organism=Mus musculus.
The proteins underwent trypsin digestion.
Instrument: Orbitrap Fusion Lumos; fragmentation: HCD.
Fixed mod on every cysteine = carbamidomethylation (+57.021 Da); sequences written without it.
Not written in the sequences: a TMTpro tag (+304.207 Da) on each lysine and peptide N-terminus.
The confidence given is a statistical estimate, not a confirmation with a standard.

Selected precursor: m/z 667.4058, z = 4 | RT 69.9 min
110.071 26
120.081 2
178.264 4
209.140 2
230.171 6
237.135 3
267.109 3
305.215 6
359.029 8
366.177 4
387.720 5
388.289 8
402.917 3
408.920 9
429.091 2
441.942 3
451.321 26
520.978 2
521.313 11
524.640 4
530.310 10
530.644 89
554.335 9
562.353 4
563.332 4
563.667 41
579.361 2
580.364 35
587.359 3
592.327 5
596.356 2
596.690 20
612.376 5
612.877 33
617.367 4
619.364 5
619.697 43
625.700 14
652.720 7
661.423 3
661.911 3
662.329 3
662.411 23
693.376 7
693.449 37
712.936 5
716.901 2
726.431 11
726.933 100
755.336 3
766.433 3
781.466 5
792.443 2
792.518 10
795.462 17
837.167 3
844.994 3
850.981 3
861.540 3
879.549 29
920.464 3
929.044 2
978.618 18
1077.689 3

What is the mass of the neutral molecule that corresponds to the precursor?
2665.594 Da, calculated as (m/z − 1.00728) × 4.

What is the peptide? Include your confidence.
TGETVKVEHVVSVLEK (99%)

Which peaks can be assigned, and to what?
Imm-H = 110.071, internal HV-CO = 209.140, internal HV = 237.135, internal EH = 267.109, intact tag = 305.215, internal VEH = 366.177, y1 = 451.321, b9+++ = 530.644, y2-H2O = 562.353, y2-NH3 = 563.332, b10+++ = 563.667, y2 = 580.364, b3 = 592.327, b11+++ = 596.690, b6++ = 612.877, b12+++ = 625.700, internal KVE = 661.423, b7++ = 662.411, b4 = 693.376, y3 = 693.449, b8++ = 726.933, b5 = 792.443, y4 = 792.518, b9++ = 795.462, b10++ = 844.994, y5-H2O = 861.540, y5 = 879.549, b12-H2O++ = 929.044, y6 = 978.618, y7 = 1077.689

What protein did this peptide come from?
UDP-glucose:glycoprotein glucosyltransferase 1 (Uggt1, Q6P5E4), residues 580 to 595.

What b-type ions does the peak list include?
b3, b4, b5, b6, b7, b8, b9, b10, b11 and b12.

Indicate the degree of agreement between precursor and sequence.
That is an error of +3.9 ppm, since the calculated m/z is 667.4032.